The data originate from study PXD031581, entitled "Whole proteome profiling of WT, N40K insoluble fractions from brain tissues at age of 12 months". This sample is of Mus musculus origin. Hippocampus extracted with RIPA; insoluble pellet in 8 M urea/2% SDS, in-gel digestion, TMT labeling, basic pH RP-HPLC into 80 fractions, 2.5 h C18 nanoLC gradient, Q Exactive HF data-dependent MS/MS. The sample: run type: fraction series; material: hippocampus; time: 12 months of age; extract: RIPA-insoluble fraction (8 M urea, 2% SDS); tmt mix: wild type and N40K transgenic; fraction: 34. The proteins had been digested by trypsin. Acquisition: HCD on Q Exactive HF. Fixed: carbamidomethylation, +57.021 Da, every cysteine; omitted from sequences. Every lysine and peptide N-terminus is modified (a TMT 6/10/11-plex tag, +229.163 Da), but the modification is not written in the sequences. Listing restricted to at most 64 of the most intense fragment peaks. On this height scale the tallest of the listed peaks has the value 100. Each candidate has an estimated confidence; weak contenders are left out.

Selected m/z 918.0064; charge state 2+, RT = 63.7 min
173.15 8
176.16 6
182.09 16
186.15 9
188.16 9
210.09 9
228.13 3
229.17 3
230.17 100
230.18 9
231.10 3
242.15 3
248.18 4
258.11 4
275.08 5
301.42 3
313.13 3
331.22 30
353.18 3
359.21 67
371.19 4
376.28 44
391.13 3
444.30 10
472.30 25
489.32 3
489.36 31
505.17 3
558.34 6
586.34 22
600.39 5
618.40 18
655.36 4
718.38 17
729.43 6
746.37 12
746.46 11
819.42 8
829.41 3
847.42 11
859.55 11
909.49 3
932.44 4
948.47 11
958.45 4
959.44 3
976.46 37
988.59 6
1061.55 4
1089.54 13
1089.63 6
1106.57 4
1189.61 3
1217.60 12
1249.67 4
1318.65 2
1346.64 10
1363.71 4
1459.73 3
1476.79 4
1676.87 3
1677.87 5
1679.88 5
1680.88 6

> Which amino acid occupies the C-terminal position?
Lysine (K).

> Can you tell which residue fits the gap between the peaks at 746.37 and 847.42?
That is a gap of 101.05, so it matches threonine (T) (residue mass 101.05).

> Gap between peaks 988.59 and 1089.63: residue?
Between the peaks lies a gap of 101.04, matching threonine (T), for which the residue mass is 101.05.

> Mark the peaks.
376.28,y1 +K
489.36,y2 +L
618.40,y3 +E
746.46,y4 +Q
859.55,y5 +L
988.59,y6 +E
1089.63,y7 +T
1249.67,y8 +C
1363.71,y9 +N
1476.79,y10 +L
359.21,b1 +E
472.30,b2 +L
586.34,b3 +N
746.37,b4 +C
847.42,b5 +T
976.46,b6 +E
1089.54,b7 +L
1217.60,b8 +Q
1346.64,b9 +E
1459.73,b10 +L
600.39,y3-H2O
729.43,y4-NH3
829.41,b5-H2O
958.45,b6-H2O
959.44,b6-NH3
331.22,a1
444.30,a2
558.34,a3
718.38,a4
819.42,a5
948.47,a6
1061.55,a7
1189.61,a8
1318.65,a9
909.49,p-NH3^2
228.13,int(LN)
231.10,int(TE)
242.15,int(LQ)
258.11,int(QE)
275.08,int(NC)
353.18,int(ELQ-H2O)
371.19,int(ELQ)
391.13,int(CTE)
505.17,int(NCTE)
230.17,whole tag

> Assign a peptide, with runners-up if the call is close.
ELNCTELQELK [very high]

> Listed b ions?
b1, b2, b3, b4, b5, b6, b7, b8, b9 and b10.

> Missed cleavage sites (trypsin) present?
Zero.

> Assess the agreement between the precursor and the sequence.
Theoretical m/z = 918.0029, thus error = +3.8 ppm.

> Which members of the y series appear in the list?
y1, y2, y3, y4, y5, y6, y7, y8, y9 and y10.